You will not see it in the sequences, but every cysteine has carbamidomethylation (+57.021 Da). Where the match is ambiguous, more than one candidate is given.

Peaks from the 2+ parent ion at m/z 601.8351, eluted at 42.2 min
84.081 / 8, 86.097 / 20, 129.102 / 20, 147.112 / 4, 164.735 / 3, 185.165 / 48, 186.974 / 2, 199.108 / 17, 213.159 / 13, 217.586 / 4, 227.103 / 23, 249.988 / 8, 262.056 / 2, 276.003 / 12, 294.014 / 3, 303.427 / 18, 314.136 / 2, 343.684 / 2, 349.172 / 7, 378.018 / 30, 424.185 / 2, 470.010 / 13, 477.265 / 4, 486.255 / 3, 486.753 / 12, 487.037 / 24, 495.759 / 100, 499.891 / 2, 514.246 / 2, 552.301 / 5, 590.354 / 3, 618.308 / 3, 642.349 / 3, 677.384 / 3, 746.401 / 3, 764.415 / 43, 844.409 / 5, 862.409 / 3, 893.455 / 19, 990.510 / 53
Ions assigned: {"y1": 147.112, "y3": 349.172, "y4": 477.265, "y5": 590.354, "y6": 677.384, "y7": 764.415, "y8": 893.455, "y9": 990.510, "y9²⁺": 495.759, "y10²⁺": 552.301, "b2": 213.159, "y1-H2O": 129.102, "y7-H2O": 746.401, "y9-H2O²⁺": 486.753, "a2": 185.165, "internal PE-CO": 199.108, "internal PE": 227.103, "internal PES": 314.136, "internal PESSIK": 642.349, "K-NH3 immonium": 84.081, "L/I immonium": 86.097}
Call: VLPESSIKSDK (confidence 99%)
Mods: none
Molecular formula: C52H91N13O19
Monoisotopic mass: 1201.6554 Da
Mass error: +0.2 ppm
Share of listed intensity explained: 75%
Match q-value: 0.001
Protein's organism: Drosophila virilis
Residues the ladder does not order: S9-D10

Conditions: The sample was taken from Drosophila virilis. Experimental condition: treatment: FLAG-only control pull-down; extract: anti-FLAG affinity purification, on-bead tryptic digest. Proteolysis: trypsin. Which instrument and fragmentation? Q Exactive HF and HCD.